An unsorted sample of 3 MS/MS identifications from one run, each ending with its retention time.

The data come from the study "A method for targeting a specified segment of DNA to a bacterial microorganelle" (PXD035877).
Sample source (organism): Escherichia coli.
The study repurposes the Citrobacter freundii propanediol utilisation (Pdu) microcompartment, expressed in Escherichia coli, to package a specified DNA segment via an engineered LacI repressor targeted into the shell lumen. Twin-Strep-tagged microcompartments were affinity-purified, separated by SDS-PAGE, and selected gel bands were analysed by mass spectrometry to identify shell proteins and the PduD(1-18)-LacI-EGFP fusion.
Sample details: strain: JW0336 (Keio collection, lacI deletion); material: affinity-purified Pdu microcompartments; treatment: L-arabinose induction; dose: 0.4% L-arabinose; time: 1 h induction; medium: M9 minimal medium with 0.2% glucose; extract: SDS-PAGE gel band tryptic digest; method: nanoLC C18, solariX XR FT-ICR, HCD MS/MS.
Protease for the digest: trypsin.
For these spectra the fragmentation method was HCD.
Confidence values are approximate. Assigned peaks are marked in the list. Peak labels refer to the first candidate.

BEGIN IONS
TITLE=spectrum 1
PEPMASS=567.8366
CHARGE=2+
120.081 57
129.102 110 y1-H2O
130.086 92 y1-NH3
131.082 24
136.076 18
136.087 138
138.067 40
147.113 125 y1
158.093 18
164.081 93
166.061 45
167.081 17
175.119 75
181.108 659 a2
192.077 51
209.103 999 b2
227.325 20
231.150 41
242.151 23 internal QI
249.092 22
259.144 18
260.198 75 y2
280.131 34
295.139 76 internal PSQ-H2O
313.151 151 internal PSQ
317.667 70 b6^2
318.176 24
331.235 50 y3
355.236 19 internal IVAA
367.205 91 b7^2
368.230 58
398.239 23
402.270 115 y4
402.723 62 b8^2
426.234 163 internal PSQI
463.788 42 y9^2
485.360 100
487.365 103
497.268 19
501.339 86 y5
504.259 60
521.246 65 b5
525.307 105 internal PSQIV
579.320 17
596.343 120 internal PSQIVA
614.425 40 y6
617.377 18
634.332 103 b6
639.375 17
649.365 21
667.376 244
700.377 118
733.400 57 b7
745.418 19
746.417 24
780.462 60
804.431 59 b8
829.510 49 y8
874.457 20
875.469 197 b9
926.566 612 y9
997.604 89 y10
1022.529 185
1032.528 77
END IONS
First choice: HAPSQIVAAIK
Conf.: secure, 99%
Elution time: 15.4 minutes

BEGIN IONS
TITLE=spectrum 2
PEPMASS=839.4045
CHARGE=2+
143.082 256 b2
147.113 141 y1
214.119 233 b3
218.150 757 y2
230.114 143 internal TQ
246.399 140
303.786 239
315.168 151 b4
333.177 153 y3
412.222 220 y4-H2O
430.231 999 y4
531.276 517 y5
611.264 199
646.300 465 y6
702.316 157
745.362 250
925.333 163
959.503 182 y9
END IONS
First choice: AAATQEM[Oxidation]TLVDTPN[Deamidated]AK
Conf.: secure, 99%
Elution time: 16.1 minutes

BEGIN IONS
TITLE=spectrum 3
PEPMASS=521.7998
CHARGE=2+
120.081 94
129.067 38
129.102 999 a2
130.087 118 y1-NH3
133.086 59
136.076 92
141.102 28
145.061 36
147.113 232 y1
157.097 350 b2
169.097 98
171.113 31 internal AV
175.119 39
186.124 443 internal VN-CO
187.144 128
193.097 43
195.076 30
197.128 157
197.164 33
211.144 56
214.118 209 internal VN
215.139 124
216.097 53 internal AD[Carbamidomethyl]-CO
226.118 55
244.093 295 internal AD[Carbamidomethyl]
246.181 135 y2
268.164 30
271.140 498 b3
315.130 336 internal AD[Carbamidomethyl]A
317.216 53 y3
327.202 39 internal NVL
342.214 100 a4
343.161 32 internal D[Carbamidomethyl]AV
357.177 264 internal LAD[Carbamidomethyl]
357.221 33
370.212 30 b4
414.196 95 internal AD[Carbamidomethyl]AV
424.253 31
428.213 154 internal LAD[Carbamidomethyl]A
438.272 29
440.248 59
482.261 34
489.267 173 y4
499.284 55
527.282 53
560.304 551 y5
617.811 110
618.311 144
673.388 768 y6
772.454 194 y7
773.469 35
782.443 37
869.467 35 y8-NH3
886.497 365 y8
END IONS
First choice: GVNVLAD[Carbamidomethyl]AVK
Conf.: probable, 90%
Elution time: 17.6 minutes